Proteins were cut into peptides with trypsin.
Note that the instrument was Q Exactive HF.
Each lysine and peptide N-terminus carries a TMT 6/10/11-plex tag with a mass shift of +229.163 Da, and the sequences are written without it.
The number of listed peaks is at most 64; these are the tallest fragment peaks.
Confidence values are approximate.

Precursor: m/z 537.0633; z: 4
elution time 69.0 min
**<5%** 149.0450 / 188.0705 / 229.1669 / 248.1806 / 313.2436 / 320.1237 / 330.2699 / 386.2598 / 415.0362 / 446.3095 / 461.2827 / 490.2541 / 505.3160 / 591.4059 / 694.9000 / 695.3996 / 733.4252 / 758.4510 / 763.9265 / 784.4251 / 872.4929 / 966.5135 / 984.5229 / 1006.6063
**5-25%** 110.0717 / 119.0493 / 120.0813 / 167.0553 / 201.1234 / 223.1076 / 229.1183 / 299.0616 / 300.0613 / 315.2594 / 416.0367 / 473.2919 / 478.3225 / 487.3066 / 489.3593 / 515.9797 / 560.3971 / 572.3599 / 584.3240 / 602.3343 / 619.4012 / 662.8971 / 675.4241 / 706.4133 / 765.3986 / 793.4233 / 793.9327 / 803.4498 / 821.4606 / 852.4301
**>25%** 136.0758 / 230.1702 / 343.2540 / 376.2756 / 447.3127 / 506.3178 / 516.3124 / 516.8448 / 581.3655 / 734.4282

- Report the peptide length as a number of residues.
  Residue count: 12.

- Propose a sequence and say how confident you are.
  LYIDSYEKDLAK
Assignment confidence: 99%

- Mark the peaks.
  136.0758,imm. Y
201.1234,int. ID-CO
229.1183,int. ID
230.1702,cleaved tag
315.2594,a1
343.2540,b1
376.2756,y1
447.3127,y2
473.2919,int. KD
478.3225,a2
487.3066,int. EK
506.3178,b2
516.8448,y5++
560.3971,y3
572.3599,y6-H2O++
581.3655,y6++
584.3240,int. EKD-H2O
591.4059,a3
602.3343,int. EKD
619.4012,b3
662.8971,y7++
675.4241,y4
706.4133,y8++
734.4282,b4
763.9265,y9++
765.3986,int. YEKD
784.4251,b9-H2O++
793.4233,b9++
793.9327,b9++ isotope
803.4498,b5-H2O
821.4606,b5
966.5135,b6-H2O
984.5229,b6

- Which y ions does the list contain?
  y1, y2, y3, y4, y5, y6, y7, y8 and y9.

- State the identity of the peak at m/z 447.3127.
  m/z 447.3127: y2, the last 2 residues (AK), charge 1+.